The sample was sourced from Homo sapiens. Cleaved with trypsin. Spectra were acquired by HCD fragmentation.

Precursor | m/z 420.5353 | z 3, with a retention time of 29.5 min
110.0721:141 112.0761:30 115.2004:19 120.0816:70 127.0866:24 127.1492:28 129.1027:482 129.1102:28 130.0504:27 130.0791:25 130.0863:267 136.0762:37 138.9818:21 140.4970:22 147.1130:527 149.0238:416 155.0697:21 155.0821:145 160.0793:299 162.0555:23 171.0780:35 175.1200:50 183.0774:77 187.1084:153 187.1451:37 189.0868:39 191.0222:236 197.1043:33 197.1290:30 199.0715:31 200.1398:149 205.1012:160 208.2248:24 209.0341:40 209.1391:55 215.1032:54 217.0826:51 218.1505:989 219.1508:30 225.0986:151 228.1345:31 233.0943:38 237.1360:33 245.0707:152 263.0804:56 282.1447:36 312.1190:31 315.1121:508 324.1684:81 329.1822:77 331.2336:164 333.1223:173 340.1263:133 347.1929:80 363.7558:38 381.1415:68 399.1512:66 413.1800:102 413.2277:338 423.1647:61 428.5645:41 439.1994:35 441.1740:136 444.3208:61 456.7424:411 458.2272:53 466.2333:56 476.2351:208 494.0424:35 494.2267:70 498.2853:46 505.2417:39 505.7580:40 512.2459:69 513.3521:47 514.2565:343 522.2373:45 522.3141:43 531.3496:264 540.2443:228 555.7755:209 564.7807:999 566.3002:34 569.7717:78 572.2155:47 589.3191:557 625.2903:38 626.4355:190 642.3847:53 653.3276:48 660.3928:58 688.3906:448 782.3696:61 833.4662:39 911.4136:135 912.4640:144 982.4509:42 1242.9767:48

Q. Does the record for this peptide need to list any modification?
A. No.

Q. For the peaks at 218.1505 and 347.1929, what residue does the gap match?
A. The gap amounts to 129.0424; the matching residue is glutamate (E) at residue mass 129.0426.

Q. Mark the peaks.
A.
147.1130  y1
218.1505  y2
347.1929  y3
476.2351  y4
589.3191  y5
688.3906  y6
413.2277  y7++
456.7424  y8++
514.2565  y9++
564.7807  y10++
233.0943  b2
572.2155  b5
129.1027  y1-H2O
130.0863  y1-NH3
200.1398  y2-H2O
329.1822  y3-H2O
458.2272  y4-H2O
555.7755  y10-H2O++
205.1012  a2
189.0868  int(TD-CO)
197.1043  int(SH-CO)
199.0715  int(TD-H2O)
209.1391  int(HV-CO)
217.0826  int(TD)
225.0986  int(SH)
237.1360  int(HV)
324.1684  int(SHV)
340.1263  int(DSH)
441.1740  int(TDSH)
110.0721  Imm-H

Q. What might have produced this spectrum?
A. MTDSHVLEEAK, 99%

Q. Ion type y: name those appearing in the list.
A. y1, y2, y3, y4, y5, y6, y7, y8, y9 and y10.

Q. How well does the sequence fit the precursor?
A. Error in ppm: -1.8 (calculated m/z 420.5361).